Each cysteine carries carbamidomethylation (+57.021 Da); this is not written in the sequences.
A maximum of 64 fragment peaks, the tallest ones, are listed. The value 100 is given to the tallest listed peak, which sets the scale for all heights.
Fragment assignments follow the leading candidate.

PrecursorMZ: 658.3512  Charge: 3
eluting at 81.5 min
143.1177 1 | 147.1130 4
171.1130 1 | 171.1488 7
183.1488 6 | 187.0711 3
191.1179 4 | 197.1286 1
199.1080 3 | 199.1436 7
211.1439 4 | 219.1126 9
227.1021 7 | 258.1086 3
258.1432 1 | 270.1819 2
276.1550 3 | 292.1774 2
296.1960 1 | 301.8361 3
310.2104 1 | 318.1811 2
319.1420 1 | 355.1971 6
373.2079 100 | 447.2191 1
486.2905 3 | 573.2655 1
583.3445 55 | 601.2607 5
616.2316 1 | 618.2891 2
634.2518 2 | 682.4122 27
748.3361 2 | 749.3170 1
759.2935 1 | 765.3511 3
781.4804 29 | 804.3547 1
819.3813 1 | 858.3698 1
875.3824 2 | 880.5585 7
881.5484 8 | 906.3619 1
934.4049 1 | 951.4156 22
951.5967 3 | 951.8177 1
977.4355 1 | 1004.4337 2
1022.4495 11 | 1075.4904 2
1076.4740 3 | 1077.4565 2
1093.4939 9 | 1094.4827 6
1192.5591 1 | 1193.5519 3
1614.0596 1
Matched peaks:
147.1130,y1 +K
276.1550,y2 +E
373.2079,y3 +P
486.2905,y4 +I
583.3445,y5 +P
292.1774,y5++
682.4122,y6 +V
781.4804,y7 +V
880.5585,y8 +V
951.5967,y9 +A
219.1126,b2 +FA
318.1811,b3 +V
447.2191,b4 +E
618.2891,b6 +NG
765.3511,b7 +F
951.4156,b9 +AD
1022.4495,b10 +A
1093.4939,b11 +A
1192.5591,b12 +V
258.1432,y2-H2O
355.1971,y3-H2O
601.2607,b6-NH3
748.3361,b7-NH3
934.4049,b9-NH3
1004.4337,b10-H2O
1075.4904,b11-H2O
1076.4740,b11-NH3
191.1179,a2
143.1177,internal AV-CO
171.1130,internal AV
171.1488,internal VV-CO
183.1488,internal PI-CO
187.0711,internal AD
197.1286,internal VP
199.1080,internal PE-CO
199.1436,internal VV
211.1439,internal PI
227.1021,internal PE
258.1086,internal ADA
270.1819,internal AVV
296.1960,internal VVP
310.2104,internal VPI
319.1420,internal NGF
First choice: FAVENGFADAAVVVPIPEK
ID confidence: high, 99%
Explained intensity: 90%
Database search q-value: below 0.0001
Species: Sordaria macrospora
Stretches of unproven order: F1-A2, N5-G6, A8-D9

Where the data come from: This one is from Sordaria macrospora. Conditions of this sample: strain: R19027 (wild type); genotype: wild type; genome: PRJNA391581; material: mycelium; time: 7 days; medium: BMM liquid medium; method: trypsin digestion, pH 8. Enzymatic digestion was performed using trypsin.